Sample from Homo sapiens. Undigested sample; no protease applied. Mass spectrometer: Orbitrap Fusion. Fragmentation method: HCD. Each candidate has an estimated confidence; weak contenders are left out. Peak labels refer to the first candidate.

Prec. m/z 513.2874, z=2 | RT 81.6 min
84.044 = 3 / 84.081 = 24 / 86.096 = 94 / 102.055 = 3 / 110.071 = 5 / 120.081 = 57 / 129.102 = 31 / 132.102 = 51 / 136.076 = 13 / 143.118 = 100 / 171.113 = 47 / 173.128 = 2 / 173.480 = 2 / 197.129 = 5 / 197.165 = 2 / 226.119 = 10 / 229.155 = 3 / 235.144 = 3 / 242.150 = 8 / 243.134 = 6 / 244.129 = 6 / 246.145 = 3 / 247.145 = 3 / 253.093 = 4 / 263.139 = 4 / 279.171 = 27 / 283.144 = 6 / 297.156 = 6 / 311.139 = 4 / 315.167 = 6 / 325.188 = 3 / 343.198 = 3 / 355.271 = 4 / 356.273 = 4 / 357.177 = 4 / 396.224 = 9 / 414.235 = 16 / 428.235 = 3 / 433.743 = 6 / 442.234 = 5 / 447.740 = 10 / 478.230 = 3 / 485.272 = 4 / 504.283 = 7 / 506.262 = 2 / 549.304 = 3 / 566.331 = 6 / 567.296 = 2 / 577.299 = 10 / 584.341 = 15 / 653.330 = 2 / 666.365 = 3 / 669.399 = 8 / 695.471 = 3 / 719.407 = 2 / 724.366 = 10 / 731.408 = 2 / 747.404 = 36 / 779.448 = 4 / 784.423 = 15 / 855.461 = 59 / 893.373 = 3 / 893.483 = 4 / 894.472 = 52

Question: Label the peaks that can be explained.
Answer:
84.081 imm(K-NH3)
86.096 imm(L/I)
120.081 imm(F)
132.102 y1
136.076 imm(Y)
143.118 a2
171.113 b2
235.144 internal-VY-CO
242.150 b3
244.129 internal-DK
263.139 internal-VY
279.171 y2
283.144 internal-YF-CO
311.139 internal-YF
315.167 internal-ADK
343.198 internal-DKV
357.177 b4
414.235 internal-ADKV
428.235 y7^2
442.234 y3
447.740 b8^2
485.272 b5
504.283 parent-H2O^2
506.262 internal-DKVY
566.331 b6-H2O
584.341 b6
669.399 y5
719.407 a7
747.404 b7
784.423 y6
855.461 y7
894.472 b8

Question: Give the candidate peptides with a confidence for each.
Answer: GLADKVYFL
How sure: almost certain, 99%
Alternative assignments: none close